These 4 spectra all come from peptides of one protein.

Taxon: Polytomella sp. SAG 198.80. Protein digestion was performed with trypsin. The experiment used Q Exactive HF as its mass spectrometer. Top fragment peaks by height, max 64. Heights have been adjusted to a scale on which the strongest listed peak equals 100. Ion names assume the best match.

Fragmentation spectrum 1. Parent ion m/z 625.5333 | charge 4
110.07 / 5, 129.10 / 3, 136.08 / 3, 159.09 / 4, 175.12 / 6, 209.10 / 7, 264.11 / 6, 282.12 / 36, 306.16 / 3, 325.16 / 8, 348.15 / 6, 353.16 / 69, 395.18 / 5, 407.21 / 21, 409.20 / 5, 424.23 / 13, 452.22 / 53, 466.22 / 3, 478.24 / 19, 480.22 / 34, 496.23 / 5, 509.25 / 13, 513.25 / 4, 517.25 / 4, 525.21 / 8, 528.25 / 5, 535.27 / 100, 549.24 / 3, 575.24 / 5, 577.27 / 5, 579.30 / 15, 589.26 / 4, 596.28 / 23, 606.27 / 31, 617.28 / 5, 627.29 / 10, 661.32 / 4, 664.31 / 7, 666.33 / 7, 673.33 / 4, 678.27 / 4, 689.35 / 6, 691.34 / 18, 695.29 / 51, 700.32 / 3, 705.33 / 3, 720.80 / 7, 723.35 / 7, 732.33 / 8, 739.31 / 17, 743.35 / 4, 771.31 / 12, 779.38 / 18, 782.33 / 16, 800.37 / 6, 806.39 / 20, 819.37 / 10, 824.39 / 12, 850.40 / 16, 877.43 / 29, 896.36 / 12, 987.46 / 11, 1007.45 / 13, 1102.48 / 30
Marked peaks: 175.12 -> y1 +R, 306.16 -> y2 +M, 407.21 -> y3 +T, 478.24 -> y4 +A, 535.27 -> y5 +G, 695.29 -> y6 +C[+57.0215], 348.15 -> y6²⁺, 782.33 -> y7 +S, 896.36 -> y9 +GG, 579.30 -> b5, 666.33 -> b6 +S, 723.35 -> b7 +G, 824.39 -> b8 +T, 987.46 -> b9 +Y, 1102.48 -> b10 +D, 517.25 -> y5-H2O, 678.27 -> y6-NH3, 806.39 -> b8-H2O, 664.31 -> b12-NH3²⁺, 743.35 -> b14-NH3²⁺, 850.40 -> b17-H2O²⁺, 209.10 -> internal HA, 353.16 -> internal HASG, 395.18 -> internal AWH, 110.07 -> imm H, 136.08 -> imm Y, 159.09 -> imm W
Candidate: LAWHASGTYDKNTGTGGSC[+57.0215]GATMR (very high, 99%)

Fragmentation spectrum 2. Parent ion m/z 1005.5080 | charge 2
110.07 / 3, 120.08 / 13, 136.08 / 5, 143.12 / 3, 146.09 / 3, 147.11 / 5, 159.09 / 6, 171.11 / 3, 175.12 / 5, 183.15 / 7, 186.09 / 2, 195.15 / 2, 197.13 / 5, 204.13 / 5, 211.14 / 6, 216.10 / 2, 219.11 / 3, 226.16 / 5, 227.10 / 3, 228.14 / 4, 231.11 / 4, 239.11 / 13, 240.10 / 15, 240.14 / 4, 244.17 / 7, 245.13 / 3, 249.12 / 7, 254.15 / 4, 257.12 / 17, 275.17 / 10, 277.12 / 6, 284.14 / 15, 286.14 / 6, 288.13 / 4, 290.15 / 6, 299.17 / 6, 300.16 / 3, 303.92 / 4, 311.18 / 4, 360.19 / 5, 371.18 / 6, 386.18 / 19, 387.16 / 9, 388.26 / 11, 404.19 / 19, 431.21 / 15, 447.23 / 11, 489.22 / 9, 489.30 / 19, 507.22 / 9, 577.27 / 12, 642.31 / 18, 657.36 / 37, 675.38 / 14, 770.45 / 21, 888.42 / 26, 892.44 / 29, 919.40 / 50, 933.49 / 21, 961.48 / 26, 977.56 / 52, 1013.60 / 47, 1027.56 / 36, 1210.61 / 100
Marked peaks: 147.11 -> y1 +K, 204.13 -> y2 +G, 275.17 -> y3 +A, 388.26 -> y4 +L, 489.30 -> y5 +T, 675.38 -> y6 +W, 1210.61 -> y11, 257.12 -> b2 +QQ, 404.19 -> b3 +F, 657.36 -> y6-H2O, 239.11 -> b2-H2O, 240.10 -> b2-NH3, 386.18 -> b3-H2O, 387.16 -> b3-NH3, 286.14 -> internal GDL, 431.21 -> internal FPW, 120.08 -> imm F, 136.08 -> imm Y, 159.09 -> imm W
Candidate: QQFPWISYGDLWTLAGK (very high, 99%)

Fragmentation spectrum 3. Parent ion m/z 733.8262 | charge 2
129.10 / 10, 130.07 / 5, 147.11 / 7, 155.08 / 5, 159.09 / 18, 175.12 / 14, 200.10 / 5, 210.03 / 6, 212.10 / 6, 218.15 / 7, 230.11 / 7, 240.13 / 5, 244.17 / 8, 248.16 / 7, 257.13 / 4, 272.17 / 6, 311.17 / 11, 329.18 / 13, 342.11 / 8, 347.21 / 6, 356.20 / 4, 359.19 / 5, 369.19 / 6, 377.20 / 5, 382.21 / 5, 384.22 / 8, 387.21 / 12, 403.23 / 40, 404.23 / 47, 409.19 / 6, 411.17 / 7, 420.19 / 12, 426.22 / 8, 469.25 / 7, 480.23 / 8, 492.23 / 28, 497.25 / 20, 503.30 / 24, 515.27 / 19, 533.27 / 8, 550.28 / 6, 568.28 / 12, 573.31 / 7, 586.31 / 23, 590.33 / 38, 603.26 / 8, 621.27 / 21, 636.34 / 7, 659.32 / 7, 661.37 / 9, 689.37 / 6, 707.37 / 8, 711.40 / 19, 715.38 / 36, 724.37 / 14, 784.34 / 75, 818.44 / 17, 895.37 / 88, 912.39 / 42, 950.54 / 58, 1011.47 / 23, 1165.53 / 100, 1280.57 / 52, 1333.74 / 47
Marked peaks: 147.11 -> y1 +K, 248.16 -> y2 +T, 377.20 -> y3 +E, 492.23 -> y4 +D, 621.27 -> y5 +E, 784.34 -> y6 +Y, 912.39 -> y7 +Q, 1011.47 -> y8 +V, 1165.53 -> y10 +GP, 1280.57 -> y11 +D, 129.10 -> y1-H2O, 359.19 -> y3-H2O, 603.26 -> y5-H2O, 895.37 -> y7-NH3, 155.08 -> internal GP, 382.21 -> internal GPVQ, 159.09 -> imm W
Candidate: WDGPVQYEDETK (very high, 99%)

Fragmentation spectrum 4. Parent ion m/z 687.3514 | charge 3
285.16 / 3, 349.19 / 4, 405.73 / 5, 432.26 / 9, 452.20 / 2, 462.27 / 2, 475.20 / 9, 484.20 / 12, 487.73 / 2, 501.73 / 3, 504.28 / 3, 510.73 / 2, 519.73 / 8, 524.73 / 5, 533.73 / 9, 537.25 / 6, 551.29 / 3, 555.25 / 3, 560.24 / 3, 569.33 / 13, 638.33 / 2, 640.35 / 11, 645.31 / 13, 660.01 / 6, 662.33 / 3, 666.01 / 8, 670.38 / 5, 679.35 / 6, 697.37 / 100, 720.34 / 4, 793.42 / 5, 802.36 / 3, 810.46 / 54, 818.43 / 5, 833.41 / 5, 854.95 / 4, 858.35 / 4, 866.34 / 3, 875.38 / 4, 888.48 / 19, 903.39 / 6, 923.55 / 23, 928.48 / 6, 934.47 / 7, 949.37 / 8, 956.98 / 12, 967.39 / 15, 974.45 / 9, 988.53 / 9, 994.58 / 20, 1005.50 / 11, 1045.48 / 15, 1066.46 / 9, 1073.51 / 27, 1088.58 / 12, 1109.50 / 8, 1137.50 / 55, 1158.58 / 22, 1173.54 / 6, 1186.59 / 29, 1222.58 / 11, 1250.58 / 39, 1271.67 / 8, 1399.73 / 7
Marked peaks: 432.26 -> y4, 285.16 -> y5²⁺ +H, 640.35 -> y6 +A, 697.37 -> y7 +G, 349.19 -> y7²⁺, 810.46 -> y8 +I, 405.73 -> y8²⁺, 923.55 -> y9 +L, 462.27 -> y9²⁺, 994.58 -> y10 +A, 854.95 -> y16²⁺, 928.48 -> y17²⁺ +F, 866.34 -> b7, 967.39 -> b8 +T, 484.20 -> b8²⁺, 1066.46 -> b9 +V, 533.73 -> b9²⁺, 1137.50 -> b10 +A, 1250.58 -> b11 +L, 679.35 -> y7-H2O, 793.42 -> y8-NH3, 903.39 -> b8-CH4SO, 949.37 -> b8-H2O, 475.20 -> b8-H2O²⁺, 524.73 -> b9-H2O²⁺, 1073.51 -> b10-CH4SO, 560.24 -> b10-H2O²⁺, 1186.59 -> b11-CH4SO, 934.47 -> b18-H2O²⁺, 1109.50 -> a10, 1222.58 -> a11, 666.01 -> p-CH4SO³⁺
Candidate: M[+15.9949]GFNDRETVALIGAHTVGR (very high, 99%)

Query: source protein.
Cytochrome c peroxidase, mitochondrial (PPAR00522_LOCUS15961, A0A7S0V7B4, Polytomella parva).

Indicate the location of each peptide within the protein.
LAWHASGTYDKNTGTGGSCGATMR (136-159), QQFPWISYGDLWTLAGK (184-200), MGFNDRETVALIGAHTVGR (249-267), WDGPVQYEDETK (304-315).

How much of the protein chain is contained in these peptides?
Sequence coverage: 72/371 residues, 19%.